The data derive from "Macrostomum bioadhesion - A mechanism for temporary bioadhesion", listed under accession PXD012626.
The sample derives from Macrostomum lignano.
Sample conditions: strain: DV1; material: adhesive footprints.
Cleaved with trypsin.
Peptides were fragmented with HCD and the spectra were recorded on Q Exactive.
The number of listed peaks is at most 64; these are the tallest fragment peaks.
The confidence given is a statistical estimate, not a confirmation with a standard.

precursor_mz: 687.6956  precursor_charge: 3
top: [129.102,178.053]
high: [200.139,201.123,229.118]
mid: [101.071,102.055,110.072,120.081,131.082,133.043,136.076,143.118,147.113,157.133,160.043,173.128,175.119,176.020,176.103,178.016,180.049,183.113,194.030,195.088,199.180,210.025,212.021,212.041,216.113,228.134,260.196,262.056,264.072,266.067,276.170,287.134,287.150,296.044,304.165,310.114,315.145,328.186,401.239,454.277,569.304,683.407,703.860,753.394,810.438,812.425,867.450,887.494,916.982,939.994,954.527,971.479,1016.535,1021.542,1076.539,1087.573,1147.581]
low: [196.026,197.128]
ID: VEVDLVNRDPNQLN[Deamidated]GHLK
Conf.: almost certain, 98%
Calculated monoisotopic mass: 2060.0651 Da | Bond coverage: 9 of 17 | Measured neutral mass: 2060.065 Da | Order not shown by the fragments: V1-E2, D4-L5, N7-D9, P10-L13, G15-H16
Interpreted peaks: 147.113 y1 +K | 260.196 y2 +L | 454.277 y4 +GH | 569.304 y5 +N[Deamidated] | 1021.542 y9 | 703.860 y12^2 +NRD | 753.394 y13^2 +V | 867.450 y15^2 +DL | 916.982 y16^2 +V | 229.118 b2 +VE | 328.186 b3 +V | 129.102 y1-H2O | 201.123 a2 | 310.114 internal-N[Deamidated]GH | 101.071 Imm-Q | 102.055 Imm-E | 110.072 Imm-H